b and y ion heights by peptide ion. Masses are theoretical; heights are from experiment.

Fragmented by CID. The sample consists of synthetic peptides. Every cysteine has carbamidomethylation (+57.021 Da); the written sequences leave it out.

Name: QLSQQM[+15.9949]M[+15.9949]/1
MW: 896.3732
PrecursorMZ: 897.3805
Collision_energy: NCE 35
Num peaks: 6
313.089 15 y2
441.147 27 y3
457.241 11 b4
585.299 13 b5
732.334 100 b6
769.322 21 y6

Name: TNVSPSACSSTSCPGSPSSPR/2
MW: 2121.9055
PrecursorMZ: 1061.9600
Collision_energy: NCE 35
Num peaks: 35
359.204 1 y3
402.198 1 b4
446.236 2 y4
543.289 51 y5
586.283 1 b6
610.272 1 y12++
630.321 5 y6
657.320 4 b7
687.342 3 y7
769.322 3 y15++
784.395 100 y8
861.365 80 y17++
904.383 7 b9
904.881 44 y18++
944.425 25 y9
954.415 18 y19++
991.415 5 b10
1011.436 6 y20++
1031.458 13 y10
1092.463 3 b11
1132.505 8 y11
1179.495 5 b12
1219.537 6 y12
1306.569 13 y13
1339.525 26 b13
1436.578 1 b14
1466.600 16 y14
1493.599 5 b15
1537.637 2 y15
1580.632 21 b16
1721.722 13 y17
1764.716 1 b18
1808.754 3 y18
1851.748 5 b19
1948.801 2 b20

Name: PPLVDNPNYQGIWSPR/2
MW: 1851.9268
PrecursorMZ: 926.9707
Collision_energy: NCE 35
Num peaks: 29
272.172 2 y2
308.197 6 b3
359.204 9 y3
407.265 14 b4
503.759 1 y8++
522.292 53 b5
545.283 15 y4
609.307 2 y10++
636.335 14 b6
658.367 5 y5
715.389 21 y6
733.388 2 b7
843.447 16 y7
847.431 3 b8
878.444 27 y15++
1006.510 10 y8
1010.494 2 b9
1120.553 8 y9
1138.553 4 b10
1195.574 2 b11
1217.606 100 y10
1308.658 6 b12
1331.649 82 y11
1446.676 29 y12
1494.738 3 b13
1545.745 12 y13
1581.770 2 b14
1658.828 6 y14
1755.881 2 y15

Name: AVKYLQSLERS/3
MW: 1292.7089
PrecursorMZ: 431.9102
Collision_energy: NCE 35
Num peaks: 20
171.113 27 b2
252.642 10 y4++
262.151 5 y2
296.158 12 y5++
352.211 62 b6++
360.188 10 y6++
391.194 60 y3
395.727 15 b7++
416.730 2 y7++
452.269 18 b8++
498.261 2 y8++
504.278 27 y4
516.790 5 b9++
562.309 100 y9++
575.355 12 b5
591.310 80 y5
594.840 8 b10++
611.843 8 y10++
703.414 10 b6
790.446 5 b7